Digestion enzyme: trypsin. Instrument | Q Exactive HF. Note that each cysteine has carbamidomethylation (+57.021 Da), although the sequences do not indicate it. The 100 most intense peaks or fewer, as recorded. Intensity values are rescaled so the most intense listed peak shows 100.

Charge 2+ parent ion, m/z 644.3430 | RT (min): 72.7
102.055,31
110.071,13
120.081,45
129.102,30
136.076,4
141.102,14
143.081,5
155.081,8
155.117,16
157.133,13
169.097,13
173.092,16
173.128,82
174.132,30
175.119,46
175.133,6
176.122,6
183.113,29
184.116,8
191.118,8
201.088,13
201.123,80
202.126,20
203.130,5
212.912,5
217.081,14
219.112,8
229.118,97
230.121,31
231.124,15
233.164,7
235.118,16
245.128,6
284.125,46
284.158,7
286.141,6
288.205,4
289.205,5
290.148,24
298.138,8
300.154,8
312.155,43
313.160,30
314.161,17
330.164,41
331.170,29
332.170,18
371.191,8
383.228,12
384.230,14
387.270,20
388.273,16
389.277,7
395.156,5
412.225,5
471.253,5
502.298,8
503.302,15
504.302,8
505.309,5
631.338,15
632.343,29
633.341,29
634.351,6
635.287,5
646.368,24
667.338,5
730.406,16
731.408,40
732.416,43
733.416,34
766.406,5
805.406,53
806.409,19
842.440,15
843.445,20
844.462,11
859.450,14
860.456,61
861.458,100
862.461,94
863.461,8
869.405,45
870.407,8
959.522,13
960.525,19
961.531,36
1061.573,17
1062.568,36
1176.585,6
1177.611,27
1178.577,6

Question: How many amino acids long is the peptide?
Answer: Residues: 11.

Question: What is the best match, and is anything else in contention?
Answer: LDTVEVEDVLR [secure, 99%]

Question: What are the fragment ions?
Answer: 102.06 = imm(E), 175.12 = y1, 176.12 = y1 iso1, 201.12 = a2, 202.13 = a2 iso1, 203.13 = a2 iso2, 229.12 = b2, 230.12 = b2 iso1, 288.21 = y2, 312.16 = b3-H2O, 330.16 = b3, 387.27 = y3, 471.25 = y8-NH3++, 502.30 = y4, 631.34 = y5, 730.41 = y6, 859.45 = y7

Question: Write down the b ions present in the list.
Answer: b2 and b3.

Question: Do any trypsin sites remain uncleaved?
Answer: No missed sites.

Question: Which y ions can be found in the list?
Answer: y1, y2, y3, y4, y5, y6 and y7.

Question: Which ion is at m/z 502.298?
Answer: m/z 502.298 is labelled y4, which refers to the last 4 residues (DVLR), charge 1+.